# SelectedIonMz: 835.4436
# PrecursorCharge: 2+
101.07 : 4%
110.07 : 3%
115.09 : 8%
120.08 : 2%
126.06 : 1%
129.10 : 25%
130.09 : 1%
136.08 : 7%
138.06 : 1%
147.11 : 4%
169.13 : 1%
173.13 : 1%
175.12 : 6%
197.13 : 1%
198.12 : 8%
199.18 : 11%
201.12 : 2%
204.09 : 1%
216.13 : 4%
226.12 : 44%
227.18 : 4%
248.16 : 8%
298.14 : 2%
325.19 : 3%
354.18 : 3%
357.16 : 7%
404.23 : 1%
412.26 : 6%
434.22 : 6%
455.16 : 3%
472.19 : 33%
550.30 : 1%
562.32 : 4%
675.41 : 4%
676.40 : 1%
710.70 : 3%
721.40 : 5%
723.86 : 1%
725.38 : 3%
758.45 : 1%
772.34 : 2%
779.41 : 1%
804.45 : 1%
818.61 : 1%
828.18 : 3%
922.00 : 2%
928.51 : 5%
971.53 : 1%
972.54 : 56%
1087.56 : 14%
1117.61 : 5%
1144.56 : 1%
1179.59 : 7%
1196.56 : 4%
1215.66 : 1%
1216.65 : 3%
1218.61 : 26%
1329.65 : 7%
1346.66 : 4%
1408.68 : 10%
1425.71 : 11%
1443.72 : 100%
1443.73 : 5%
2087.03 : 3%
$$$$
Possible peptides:
1) LLPQMDPAELKGETK [99%]
Mods: none | Formula: C73H124N18O24S | Precursor mass error: -1.8 ppm | Matched intensity: 74% | Cleavages seen: 11 of 14 | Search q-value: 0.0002 | Measured neutral mass: 1668.873 Da
Labelled peaks:
Q immonium 101.07
y1-H2O 129.10
y1-NH3 130.09
y1 147.11
internal PQ-CO 198.12
a2 199.18
internal PQ 226.12
b2 227.18
y2 248.16
internal PAE 298.14
internal PQM 357.16
y4 434.22
internal PQMD 472.19
y5 562.32
y6 675.41
y7 804.45
y9 972.54
y10 1087.56
y11 1218.61
y12 1346.66
y13-H2O 1425.71
y13 1443.72

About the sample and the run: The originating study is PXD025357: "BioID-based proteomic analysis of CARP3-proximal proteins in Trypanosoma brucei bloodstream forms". The sample originates from Trypanosoma brucei. The sample: material: cells; time: bloodstream form. Proteolytic enzyme: trypsin. Acquisition was done on Q Exactive. These are deconvoluted peaks, so an ion of higher charge, the precursor included, can appear at its 1+ m/z.